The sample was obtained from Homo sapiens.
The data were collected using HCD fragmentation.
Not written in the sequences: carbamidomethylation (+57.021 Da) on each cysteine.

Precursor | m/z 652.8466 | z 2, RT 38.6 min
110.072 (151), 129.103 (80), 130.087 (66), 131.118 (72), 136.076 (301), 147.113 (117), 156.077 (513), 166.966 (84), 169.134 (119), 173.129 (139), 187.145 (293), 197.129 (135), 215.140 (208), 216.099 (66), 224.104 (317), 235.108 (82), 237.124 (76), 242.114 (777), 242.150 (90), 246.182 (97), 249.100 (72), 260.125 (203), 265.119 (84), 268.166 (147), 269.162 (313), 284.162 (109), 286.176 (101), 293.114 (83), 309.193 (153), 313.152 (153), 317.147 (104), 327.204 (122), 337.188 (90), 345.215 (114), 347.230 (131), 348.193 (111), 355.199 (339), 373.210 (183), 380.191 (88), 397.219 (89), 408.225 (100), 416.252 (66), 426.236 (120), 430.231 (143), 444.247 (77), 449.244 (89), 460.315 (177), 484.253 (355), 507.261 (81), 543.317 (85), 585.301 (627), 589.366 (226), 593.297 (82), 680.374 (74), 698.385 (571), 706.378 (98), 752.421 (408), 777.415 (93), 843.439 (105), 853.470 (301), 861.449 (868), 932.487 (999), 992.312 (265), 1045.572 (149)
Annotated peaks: 156.077 y1 +H, 269.162 y2 +L, 397.219 y3 +Q, 484.253 y4 +S, 585.301 y5 +T, 698.385 y6 +L, 861.449 y7 +Y, 932.487 y8 +A, 1045.572 y9 +I, 260.125 b3 +AST, 373.210 b4 +I, 444.247 b5 +A, 380.191 y3-NH3, 680.374 y6-H2O, 843.439 y7-H2O, 242.114 b3-H2O, 355.199 b4-H2O, 426.236 b5-H2O, 345.215 a4, 416.252 a5, 187.145 internal TI-CO, 197.129 internal TI-H2O, 215.140 internal TI, 216.099 internal SQ, 235.108 internal AY, 242.150 internal QL, 268.166 internal TIA-H2O, 286.176 internal TIA, 317.147 internal TSQ, 348.193 internal IAY, 430.231 internal LTSQ, 449.244 internal TIAY, 110.072 imm. H, 136.076 imm. Y
Hits:
- ASTIAYLTSQLH, probability 0.99
Modifications: none
Molecular formula: C58H93N15O19
Mass error: +1.1 ppm
Species: Homo sapiens
Observed mass: 1303.679 Da